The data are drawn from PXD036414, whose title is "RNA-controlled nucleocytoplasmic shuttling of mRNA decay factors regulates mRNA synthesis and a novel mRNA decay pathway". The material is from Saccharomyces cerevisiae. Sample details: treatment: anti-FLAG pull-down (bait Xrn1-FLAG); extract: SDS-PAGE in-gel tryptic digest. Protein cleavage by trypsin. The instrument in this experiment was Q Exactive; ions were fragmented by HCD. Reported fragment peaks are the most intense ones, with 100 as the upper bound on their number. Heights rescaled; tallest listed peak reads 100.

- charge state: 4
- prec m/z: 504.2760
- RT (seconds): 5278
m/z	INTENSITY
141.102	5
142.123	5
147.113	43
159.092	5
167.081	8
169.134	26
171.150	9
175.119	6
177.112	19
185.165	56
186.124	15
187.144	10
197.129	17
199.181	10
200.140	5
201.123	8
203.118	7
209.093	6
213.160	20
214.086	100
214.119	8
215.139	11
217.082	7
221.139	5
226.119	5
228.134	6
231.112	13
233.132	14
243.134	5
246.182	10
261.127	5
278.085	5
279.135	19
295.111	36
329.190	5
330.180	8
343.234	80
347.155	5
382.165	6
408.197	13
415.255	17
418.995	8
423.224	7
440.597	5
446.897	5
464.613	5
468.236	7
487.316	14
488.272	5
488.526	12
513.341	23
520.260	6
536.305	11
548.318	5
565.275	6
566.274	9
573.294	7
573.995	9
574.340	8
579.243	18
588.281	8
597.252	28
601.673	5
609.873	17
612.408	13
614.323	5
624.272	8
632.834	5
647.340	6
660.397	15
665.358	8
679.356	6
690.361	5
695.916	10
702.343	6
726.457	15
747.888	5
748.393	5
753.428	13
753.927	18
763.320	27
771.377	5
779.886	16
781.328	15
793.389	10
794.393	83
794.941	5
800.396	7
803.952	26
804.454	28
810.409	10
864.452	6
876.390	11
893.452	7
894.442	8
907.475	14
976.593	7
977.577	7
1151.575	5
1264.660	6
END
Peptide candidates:
1) FM[+15.9949]ITDATGK[+57.0215]HINVGIPVK, probability 60%
2) FM[+15.9949]ITDATGKH[+57.0215]INVGIPVK, probability 10%
Positional isomers that this scan does not fully resolve.
Measured neutral mass: 2013.075 Da
Fragment ions, taking the likeliest candidate:
- y3, 343.234
- y1, 147.113
- b2, 295.111
- y15^2+ 13C, 804.454
- y15^2+, 803.952
- y5, 513.341
- y14^2+ 13C, 753.927
- y11^2+, 609.873
- b14^2+, 779.886
- y12^2+, 660.397
- y7, 726.457
- y14^2+, 753.428
- b2-64, 231.112
- b3, 408.197
- y6, 612.408
- y15^3+, 536.305
- y2, 246.182
- y13^2+, 695.916
- y16^3+, 573.995
- b5, 624.272
- b10^2+, 588.281
- y9, 976.593
- b12^3+, 468.236
- b14^3+, 520.260
- y15-18^2+, 794.941
- y12^3+, 440.597
- b14-17^2+, 771.377